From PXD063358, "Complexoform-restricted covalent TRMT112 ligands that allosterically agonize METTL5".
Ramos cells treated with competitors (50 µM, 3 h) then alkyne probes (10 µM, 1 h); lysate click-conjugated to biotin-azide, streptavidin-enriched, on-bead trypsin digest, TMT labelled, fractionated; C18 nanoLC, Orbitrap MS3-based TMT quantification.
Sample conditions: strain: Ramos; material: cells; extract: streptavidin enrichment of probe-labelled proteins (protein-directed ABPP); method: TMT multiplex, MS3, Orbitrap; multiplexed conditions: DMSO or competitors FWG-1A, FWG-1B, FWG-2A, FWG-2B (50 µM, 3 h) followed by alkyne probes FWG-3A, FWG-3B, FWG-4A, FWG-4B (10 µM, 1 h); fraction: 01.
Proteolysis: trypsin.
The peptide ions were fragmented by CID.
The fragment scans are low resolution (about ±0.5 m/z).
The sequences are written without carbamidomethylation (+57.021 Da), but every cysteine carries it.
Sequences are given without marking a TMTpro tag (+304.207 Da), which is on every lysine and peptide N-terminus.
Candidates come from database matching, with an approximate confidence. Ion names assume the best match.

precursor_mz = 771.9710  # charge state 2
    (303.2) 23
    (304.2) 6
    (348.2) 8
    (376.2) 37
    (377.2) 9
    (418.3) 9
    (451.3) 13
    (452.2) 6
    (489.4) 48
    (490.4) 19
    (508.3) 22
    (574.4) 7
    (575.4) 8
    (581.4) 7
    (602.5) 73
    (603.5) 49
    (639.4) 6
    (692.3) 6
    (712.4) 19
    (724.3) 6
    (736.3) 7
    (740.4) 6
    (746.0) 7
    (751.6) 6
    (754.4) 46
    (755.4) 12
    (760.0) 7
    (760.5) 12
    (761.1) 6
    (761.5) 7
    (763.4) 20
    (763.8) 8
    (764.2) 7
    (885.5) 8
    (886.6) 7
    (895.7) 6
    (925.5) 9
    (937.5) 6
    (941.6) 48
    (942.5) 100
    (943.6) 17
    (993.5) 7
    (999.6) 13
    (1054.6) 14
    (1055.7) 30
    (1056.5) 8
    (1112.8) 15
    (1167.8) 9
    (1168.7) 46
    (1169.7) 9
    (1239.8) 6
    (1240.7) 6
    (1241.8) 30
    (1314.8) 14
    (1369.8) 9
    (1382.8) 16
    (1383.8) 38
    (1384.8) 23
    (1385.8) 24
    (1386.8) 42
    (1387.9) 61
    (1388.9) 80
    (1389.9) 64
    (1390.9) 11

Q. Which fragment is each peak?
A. 303.2 -> y2 | 348.2 -> a1 | 376.2 -> b1 | 377.2 -> b1 M+1 | 489.4 -> b2 | 490.4 -> b2 M+1 | 574.4 -> a3 | 575.4 -> y9-H2O^2 | 602.5 -> b3 | 885.5 -> b5 | 941.6 -> y7 | 1054.6 -> y8 | 1167.8 -> y9 | 1240.7 -> b8

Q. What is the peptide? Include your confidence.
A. ALLPWLLEQR (good)

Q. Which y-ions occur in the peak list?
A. y2, y7, y8 and y9.